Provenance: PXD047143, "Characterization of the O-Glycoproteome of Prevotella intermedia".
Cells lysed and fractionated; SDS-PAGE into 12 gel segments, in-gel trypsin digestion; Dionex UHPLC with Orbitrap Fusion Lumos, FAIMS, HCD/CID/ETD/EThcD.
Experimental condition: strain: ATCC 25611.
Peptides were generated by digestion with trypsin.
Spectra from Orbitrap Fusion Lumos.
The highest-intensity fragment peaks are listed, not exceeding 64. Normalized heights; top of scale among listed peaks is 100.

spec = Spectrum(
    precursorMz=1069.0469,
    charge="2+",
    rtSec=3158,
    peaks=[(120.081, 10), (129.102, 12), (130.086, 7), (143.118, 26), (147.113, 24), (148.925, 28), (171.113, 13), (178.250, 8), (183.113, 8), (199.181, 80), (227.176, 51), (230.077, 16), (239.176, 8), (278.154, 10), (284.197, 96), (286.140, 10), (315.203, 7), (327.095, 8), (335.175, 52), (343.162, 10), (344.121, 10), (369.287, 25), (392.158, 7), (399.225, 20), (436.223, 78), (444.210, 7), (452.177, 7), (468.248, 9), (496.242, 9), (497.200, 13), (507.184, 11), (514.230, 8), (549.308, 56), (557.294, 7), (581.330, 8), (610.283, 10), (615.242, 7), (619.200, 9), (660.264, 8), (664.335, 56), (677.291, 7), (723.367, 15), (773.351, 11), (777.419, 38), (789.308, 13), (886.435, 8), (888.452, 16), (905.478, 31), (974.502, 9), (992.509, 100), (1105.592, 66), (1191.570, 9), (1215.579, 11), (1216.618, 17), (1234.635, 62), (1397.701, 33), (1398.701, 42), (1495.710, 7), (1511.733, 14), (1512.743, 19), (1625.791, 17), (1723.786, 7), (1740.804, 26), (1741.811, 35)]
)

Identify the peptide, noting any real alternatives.
LLGIDNNYELSQLDLTGMK
Posterior probability: 99%
Alternatives: none

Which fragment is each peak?
129.102: y1-18, 130.086: y1-17, 143.118: int(LG-28), 147.113: y1, 171.113: int(LG), 199.181: a2, 227.176: b2, 230.077: int(DN), 278.154: y2, 284.197: b3, 286.140: int(GID), 335.175: y3, 343.162: int(IDN), 344.121: int(DNN), 392.158: int(NNY), 399.225: int(LGID), 436.223: y4, 444.210: int(SQLD), 507.184: int(DNNY), 549.308: y5, 664.335: y6, 723.367: b7-17, 777.419: y7, 886.435: b8-17, 888.452: y8-17, 905.478: y8, 974.502: y9-18, 992.509: y9, 1105.592: y10, 1216.618: y11-18, 1234.635: y11, 1397.701: y12, 1398.701: y12 M+1, 1511.733: y13, 1512.743: y13 M+1, 1625.791: y14, 1723.786: y15-17, 1740.804: y15, 1741.811: y15 M+1

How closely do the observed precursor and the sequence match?
Calc. m/z 1069.0459, error +0.9 ppm.